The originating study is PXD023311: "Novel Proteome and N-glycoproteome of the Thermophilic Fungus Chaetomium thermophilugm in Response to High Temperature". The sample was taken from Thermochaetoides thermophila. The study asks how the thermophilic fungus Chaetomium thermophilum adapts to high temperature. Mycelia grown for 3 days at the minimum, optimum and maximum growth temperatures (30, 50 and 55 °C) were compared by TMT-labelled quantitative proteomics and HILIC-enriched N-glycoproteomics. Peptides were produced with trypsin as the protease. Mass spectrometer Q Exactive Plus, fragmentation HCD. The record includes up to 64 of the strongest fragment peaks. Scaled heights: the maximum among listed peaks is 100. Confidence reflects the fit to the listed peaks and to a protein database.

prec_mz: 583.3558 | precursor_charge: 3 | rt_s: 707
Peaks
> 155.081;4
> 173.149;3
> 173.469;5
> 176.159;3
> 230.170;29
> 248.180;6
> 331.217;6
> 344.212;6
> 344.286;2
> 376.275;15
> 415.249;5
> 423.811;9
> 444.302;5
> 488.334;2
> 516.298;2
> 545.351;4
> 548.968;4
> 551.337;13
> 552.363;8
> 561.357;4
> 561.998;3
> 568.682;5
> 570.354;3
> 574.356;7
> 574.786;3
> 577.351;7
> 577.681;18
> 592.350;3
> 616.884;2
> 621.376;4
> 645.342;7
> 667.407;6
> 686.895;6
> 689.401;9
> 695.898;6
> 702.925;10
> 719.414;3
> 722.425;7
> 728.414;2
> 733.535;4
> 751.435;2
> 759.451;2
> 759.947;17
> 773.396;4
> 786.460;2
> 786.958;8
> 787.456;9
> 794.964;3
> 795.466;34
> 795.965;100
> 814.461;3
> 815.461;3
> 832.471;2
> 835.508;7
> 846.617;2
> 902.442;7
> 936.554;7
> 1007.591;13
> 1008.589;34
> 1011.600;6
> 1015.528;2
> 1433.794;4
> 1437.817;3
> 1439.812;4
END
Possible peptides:
1) [TMT6plex]-NATEQEIK[TMT6plex]K[TMT6plex]: low, 60%
2) [TMT6plex]-NATEQELK[TMT6plex]K[TMT6plex]: low, 40%
Mass alone cannot separate the I and L versions.
Neutral mass: 1747.046 Da
Annotated peaks, assuming the first:
whole tag: 230.170
p-17^3+: 577.681
y1: 376.275
y8^2+: 702.925
y3^2+: 423.811
y5^2+: 552.363
b4: 645.342
b6: 902.442
p-18^3+: 577.351
b8^2+: 686.895
b1: 344.212
y7^2+: 667.407
b2: 415.249
y2: 733.535
b5: 773.396
y6^2+: 616.884
y4^2+: 488.334
y3: 846.617
b7: 1015.528
b3: 516.298